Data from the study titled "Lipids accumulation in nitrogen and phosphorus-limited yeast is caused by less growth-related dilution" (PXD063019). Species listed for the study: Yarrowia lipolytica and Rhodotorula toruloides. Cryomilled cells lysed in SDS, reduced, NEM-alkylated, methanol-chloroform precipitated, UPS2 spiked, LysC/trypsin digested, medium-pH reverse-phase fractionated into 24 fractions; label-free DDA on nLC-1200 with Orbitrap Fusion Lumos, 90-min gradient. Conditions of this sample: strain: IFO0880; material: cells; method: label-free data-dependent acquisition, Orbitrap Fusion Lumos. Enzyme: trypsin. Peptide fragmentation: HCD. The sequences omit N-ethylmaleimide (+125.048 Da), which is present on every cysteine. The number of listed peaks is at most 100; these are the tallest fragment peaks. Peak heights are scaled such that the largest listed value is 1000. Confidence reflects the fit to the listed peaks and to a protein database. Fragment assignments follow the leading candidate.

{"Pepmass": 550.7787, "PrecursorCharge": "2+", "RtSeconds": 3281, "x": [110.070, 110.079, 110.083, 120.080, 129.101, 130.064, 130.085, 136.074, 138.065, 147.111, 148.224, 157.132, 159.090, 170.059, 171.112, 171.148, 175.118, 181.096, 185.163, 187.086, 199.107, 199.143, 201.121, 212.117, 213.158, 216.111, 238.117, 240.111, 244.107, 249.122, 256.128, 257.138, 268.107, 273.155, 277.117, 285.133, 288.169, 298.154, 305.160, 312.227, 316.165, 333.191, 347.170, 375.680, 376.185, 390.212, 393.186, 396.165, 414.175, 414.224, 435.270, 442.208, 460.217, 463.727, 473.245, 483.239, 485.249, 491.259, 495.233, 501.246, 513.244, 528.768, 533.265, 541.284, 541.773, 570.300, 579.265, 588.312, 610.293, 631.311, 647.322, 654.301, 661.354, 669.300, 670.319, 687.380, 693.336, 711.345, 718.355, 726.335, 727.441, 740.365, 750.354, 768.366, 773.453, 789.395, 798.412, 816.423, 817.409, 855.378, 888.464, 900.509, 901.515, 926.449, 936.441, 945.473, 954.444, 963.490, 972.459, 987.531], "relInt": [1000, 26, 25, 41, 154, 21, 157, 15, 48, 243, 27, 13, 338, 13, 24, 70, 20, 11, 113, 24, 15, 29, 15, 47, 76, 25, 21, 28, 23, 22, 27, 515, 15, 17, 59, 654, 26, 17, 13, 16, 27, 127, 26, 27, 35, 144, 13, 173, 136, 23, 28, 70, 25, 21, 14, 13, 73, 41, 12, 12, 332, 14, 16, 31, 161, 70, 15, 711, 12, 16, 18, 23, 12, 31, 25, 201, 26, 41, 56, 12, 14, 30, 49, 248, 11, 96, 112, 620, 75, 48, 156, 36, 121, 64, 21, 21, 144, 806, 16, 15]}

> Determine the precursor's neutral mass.
The calculation (m/z − 1.00728) × 2 returns 1099.543 Da.

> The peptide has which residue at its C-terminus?
K, lysine.

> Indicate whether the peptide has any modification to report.
No modifications to list.

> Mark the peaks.
y1 147.111
y2 333.191
y3 390.212
y4 491.259
y5 588.312
y6 687.380
y7 816.423
y8 963.490
b2 285.133
b3 414.175
b4 513.244
b5 610.293
b6 711.345
b7 768.366
b8 954.444
y1-H2O 129.101
y1-NH3 130.085
y2-NH3 316.165
y4-H2O 473.245
y5-H2O 570.300
y7-H2O 798.412
y8-H2O 945.473
b3-H2O 396.165
b4-H2O 495.233
b6-H2O 693.336
b6-H2O 2+ 347.170
b7-H2O 750.354
b7-H2O 2+ 375.680
b8-H2O 936.441
a2 257.138
a4 485.249
a7 740.365
a8 926.449
precursor-H2O 2+ 541.773
internal-PT-CO 171.112
internal-PT-H2O 181.096
internal-PT 199.107
internal-GW-CO 216.111
internal-PTG-H2O 238.117
internal-GW 244.107
internal-FE-CO 249.122
internal-PTG 256.128
internal-FE 277.117
internal-FEV 376.185
internal-PTGW 442.208
immonium H 110.070
immonium F 120.080
immonium W 159.090

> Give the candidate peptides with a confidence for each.
HFEVPTGWK (confidence 99%)

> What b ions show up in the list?
b2, b3, b4, b5, b6, b7 and b8.